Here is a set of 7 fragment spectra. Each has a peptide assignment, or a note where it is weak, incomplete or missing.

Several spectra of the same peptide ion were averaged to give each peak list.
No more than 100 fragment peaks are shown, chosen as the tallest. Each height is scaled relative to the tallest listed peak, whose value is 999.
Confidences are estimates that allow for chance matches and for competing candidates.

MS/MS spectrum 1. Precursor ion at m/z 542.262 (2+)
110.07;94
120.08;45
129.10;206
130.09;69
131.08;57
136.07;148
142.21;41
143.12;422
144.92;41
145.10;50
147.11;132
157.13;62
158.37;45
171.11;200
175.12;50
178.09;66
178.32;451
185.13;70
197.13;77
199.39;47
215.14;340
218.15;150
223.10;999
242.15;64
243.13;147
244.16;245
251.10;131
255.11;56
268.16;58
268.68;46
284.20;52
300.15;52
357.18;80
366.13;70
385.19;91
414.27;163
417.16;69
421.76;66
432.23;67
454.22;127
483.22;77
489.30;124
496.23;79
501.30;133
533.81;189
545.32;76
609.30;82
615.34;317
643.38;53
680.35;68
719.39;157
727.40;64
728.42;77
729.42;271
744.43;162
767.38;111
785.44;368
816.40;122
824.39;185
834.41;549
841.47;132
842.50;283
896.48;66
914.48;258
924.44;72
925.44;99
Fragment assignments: {"y1-H2O": 129.10, "y1-NH3": 130.09, "a2": 131.08, "y1": 147.11, "y9-H2O++": 454.22, "y10-NH3++": 483.22, "y4": 496.23, "y5": 609.30, "y6": 680.35, "y7": 767.38, "y8": 824.39, "y9": 925.44}
Candidate sequences:
1. TGTGSALM(+15.99)AMK	possible, 45%
2. TGTGSALMAM(+15.99)K	possible, 45%
Positional isomers that this scan does not fully resolve.

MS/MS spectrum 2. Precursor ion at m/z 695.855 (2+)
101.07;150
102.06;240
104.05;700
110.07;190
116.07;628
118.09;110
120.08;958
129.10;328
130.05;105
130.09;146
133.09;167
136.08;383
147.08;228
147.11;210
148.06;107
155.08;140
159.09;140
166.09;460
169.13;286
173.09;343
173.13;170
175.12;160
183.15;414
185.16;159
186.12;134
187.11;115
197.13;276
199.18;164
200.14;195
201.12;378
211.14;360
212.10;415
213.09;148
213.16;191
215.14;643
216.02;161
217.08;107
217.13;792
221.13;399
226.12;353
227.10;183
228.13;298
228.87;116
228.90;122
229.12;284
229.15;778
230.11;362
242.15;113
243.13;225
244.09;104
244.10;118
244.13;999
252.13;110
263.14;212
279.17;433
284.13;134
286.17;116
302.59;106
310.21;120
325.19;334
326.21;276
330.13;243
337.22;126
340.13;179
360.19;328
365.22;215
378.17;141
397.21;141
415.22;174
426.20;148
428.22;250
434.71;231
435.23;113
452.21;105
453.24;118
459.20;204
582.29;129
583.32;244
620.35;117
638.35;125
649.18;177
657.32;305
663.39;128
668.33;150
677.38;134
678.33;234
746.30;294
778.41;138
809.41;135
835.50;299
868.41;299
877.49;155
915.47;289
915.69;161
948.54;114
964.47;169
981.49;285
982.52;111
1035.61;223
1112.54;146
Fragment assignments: {"imm. Q": 101.07, "imm. E": 102.06, "imm. M": 104.05, "imm. F": 120.08, "b2-H2O": 155.08, "y1": 166.09, "b2": 173.09, "y2": 279.17, "b3": 286.17, "b4-H2O": 397.21, "b4": 415.22, "b6": 657.32, "b8": 868.41, "b9-NH3": 964.47, "b9": 981.49, "b10": 1112.54}
Candidate sequences:
1. TALENQPNLMIF	confident, 99%
Modifications: none

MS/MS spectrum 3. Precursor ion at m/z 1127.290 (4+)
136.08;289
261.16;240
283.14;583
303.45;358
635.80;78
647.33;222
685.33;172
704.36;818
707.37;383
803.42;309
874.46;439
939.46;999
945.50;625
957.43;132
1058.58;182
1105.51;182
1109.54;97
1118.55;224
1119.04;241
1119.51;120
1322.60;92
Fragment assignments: {"imm. Y": 136.08, "b11++": 635.80, "y6": 647.33, "b12++": 685.33, "y7": 704.36, "y8": 803.42, "y9": 874.46, "y10": 945.50, "b17++": 957.43, "y11": 1058.58, "b24++": 1322.60}
Candidate sequences:
1. TPGREDKEDEIVTEEANSNTEEGLNQLATNYIAAVGGTDNLK	possible, 60%

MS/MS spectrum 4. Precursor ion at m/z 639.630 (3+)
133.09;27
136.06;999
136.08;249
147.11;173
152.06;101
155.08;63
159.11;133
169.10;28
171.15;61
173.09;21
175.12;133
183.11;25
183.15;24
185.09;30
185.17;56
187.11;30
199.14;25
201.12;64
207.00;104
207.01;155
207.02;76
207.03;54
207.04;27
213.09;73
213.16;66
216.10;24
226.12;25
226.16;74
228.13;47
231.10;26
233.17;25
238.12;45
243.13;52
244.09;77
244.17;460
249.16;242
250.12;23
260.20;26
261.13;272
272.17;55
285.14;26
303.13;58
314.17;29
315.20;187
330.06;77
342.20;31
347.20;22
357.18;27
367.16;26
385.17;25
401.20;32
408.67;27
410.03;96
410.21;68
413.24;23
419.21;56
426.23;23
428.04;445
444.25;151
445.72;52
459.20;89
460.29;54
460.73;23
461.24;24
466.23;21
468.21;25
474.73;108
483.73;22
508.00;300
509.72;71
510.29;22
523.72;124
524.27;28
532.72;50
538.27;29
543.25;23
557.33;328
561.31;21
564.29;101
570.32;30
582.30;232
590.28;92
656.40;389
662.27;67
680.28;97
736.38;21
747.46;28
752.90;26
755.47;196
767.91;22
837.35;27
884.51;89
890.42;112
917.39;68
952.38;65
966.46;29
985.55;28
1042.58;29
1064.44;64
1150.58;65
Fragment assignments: {"y1": 147.11, "a2": 159.11, "b2-H2O": 169.10, "b2": 187.11, "y2-H2O": 226.16, "y2": 244.17, "LEA internal": 314.17, "y3": 315.20, "VLE internal": 342.20, "PGTE internal": 385.17, "VLEA internal": 413.24, "y4-H2O": 426.23, "y4": 444.25, "b9-H3PO4++": 468.21, "b10-H3PO4++": 532.72, "y5": 557.33, "y11-H2O++": 561.31, "y11++": 570.32, "y6": 656.40, "b6-H3PO4": 680.28, "y7": 755.47, "y8": 884.51, "y9": 985.55, "y10": 1042.58, "b10-H3PO4": 1064.44}
Candidate sequences:
1. SVSRS(+79.97)T(+79.97)PGTEVVLEAPK	unlikely, 25%
2. SVS(+79.97)RST(+79.97)PGTEVVLEAPK	unlikely, 25%
3. S(+79.97)VSRST(+79.97)PGTEVVLEAPK	unlikely, 25%
4. S(+79.97)VSRS(+79.97)TPGTEVVLEAPK	unlikely, 10%
Positional isomers that this scan does not fully resolve.

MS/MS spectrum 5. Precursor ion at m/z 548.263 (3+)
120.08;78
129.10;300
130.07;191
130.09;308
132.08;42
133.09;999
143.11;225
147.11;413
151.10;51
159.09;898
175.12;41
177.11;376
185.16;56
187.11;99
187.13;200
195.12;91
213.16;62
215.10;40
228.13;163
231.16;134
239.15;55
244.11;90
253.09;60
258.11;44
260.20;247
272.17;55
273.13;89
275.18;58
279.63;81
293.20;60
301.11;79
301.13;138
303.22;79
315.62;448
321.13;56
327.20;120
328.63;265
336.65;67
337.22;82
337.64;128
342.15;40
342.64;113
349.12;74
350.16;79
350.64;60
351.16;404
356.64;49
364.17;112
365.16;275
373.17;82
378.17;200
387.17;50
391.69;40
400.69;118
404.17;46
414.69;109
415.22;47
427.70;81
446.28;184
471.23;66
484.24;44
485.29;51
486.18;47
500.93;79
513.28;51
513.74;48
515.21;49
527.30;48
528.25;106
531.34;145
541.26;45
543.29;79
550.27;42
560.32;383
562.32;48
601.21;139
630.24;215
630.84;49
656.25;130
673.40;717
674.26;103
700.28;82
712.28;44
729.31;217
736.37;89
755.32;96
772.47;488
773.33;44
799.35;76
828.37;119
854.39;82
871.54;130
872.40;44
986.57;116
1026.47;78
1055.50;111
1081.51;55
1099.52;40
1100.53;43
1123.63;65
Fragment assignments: {"y1-H2O": 129.10, "y1-NH3": 130.09, "y1": 147.11, "imm. W": 159.09, "y2": 260.20, "VLN internal": 327.20, "b6-H3PO4++": 337.64, "b7-H3PO4++": 387.17, "y3": 446.28, "VLNW internal": 513.28, "LNWL internal": 527.30, "y4-NH3": 543.29, "b10-H3PO4++": 550.27, "y4": 560.32, "y9++": 562.32, "y10++": 630.84, "y5": 673.40, "b6-H3PO4": 674.26, "y6": 772.47, "b7-H3PO4": 773.33, "y7": 871.54, "b8-H3PO4": 872.40, "y8": 986.57, "b10-H3PO4": 1099.52, "b10-H3PO4 isotope": 1100.53, "y9": 1123.63}
Candidate sequences:
1. T(+79.97)SNHHDVVLNWLK	possible, 55%
2. TS(+79.97)NHHDVVLNWLK	possible, 40%
Positional isomers that this scan does not fully resolve.

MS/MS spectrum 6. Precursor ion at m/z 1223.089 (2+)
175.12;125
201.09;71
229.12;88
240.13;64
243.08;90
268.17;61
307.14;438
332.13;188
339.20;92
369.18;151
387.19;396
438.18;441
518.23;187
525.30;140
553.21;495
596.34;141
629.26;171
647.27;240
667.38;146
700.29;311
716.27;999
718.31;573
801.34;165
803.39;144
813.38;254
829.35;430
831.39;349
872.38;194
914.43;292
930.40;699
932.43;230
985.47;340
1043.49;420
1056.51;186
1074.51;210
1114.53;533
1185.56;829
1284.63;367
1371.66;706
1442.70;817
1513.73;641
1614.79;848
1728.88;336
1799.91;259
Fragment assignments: {"EA internal": 201.09, "VE internal": 229.12, "b3-H2O": 240.13, "y2": 307.14, "MEA internal": 332.13, "b4-H2O": 369.18, "b4": 387.19, "y3": 438.18, "b5": 518.23, "y4": 553.21, "b6-H2O": 629.26, "b6": 647.27, "b7-H2O": 700.29, "y5": 716.27, "b7": 718.31, "a8": 803.39, "b8-H2O": 813.38, "y6": 829.35, "b8": 831.39, "b9-H2O": 914.43, "y7": 930.40, "b9": 932.43, "b10-H2O": 985.47, "y8": 1043.49, "b11-H2O": 1056.51, "b11": 1074.51, "y9": 1114.53, "y10": 1185.56, "y11": 1284.63, "y12": 1371.66, "y13": 1442.70, "y14": 1513.73, "y15": 1614.79}
Candidate sequences:
1. TGVEMEALTAASVAALTIYDMC(+57.02)K	confident, 99%
Modifications: carbamidomethylation on C22

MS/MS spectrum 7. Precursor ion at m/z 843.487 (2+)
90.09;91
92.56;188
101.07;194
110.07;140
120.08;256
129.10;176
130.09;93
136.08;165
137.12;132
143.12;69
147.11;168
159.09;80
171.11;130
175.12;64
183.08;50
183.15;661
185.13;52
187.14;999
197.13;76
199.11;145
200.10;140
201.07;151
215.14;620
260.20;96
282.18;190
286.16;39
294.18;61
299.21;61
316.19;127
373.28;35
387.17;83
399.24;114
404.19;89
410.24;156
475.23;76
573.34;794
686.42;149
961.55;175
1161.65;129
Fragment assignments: {"imm. Q": 101.07, "imm. F": 120.08, "y1-H2O": 129.10, "y1-NH3": 130.09, "y1": 147.11, "TP-CO internal": 171.11, "IA internal": 185.13, "a2": 187.14, "b2-H2O": 197.13, "TP internal": 199.11, "AQ internal": 200.10, "PC internal": 201.07, "b2": 215.14, "y2": 260.20, "PIA internal": 282.18, "b3": 316.19, "y3": 373.28, "QFQ internal": 404.19, "PIAQ internal": 410.24, "AQFQ internal": 475.23, "y5": 573.34, "y6": 686.42, "y8": 961.55}
Candidate sequences:
1. TITPIAQFQIPCLIK	confident, 99%
Modifications: none

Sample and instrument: Source species: Escherichia coli. Fragmentation was done with HCD.